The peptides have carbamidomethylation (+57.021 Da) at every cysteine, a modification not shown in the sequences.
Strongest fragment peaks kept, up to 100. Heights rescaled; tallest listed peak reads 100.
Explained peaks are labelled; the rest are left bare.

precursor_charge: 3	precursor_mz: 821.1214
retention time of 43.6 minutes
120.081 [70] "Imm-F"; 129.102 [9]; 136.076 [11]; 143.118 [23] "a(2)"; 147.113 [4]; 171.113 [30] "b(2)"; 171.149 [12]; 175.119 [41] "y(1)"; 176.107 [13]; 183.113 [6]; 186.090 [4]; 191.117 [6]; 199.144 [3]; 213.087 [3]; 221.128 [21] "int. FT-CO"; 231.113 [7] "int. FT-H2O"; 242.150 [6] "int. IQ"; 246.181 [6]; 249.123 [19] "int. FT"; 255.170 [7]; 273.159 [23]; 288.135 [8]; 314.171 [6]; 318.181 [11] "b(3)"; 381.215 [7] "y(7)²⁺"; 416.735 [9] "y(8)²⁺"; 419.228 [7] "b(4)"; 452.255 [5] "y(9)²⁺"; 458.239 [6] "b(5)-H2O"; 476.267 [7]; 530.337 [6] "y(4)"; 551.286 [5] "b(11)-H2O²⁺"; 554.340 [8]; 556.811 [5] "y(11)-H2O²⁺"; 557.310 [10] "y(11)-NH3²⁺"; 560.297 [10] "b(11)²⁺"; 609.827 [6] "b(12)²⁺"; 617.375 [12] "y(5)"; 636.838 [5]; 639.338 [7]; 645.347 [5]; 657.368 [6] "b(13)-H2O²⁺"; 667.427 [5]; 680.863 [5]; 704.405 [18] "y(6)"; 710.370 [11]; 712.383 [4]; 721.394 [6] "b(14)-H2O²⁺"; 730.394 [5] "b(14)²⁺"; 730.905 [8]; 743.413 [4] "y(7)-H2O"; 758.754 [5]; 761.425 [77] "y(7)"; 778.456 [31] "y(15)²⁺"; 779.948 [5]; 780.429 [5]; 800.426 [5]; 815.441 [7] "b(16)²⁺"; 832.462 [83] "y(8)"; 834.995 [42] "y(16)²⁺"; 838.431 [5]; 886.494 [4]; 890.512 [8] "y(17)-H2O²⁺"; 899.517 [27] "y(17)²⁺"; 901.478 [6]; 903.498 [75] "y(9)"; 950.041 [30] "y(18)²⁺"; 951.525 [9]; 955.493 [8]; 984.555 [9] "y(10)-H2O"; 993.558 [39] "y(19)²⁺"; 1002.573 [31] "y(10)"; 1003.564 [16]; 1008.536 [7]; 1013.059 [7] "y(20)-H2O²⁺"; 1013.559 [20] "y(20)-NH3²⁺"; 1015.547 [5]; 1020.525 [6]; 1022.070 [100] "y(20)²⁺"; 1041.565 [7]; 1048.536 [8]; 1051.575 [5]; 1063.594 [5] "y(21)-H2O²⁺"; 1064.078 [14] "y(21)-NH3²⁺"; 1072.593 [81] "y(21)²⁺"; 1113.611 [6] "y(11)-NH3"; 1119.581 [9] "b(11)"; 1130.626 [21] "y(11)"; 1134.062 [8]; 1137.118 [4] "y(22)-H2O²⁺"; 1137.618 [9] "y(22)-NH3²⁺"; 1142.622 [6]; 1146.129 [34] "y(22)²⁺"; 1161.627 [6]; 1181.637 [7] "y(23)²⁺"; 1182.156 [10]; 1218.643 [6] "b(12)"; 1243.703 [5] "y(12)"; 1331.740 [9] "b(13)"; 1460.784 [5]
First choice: VAFTGSTEIGRVIQVAAGSSNLKR
Confidence in the match: 0.99
Mods: none
Monoisotopic mass: 2460.3449 Da
Precursor error: -1.0 ppm
Bonds covered: 20 of 23
Protein: Aldehyde dehydrogenase, mitochondrial (ALDH2, P05091)
Taxon: Homo sapiens

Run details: The specimen is from Homo sapiens. The protease used was trypsin. Acquired with HCD fragmentation.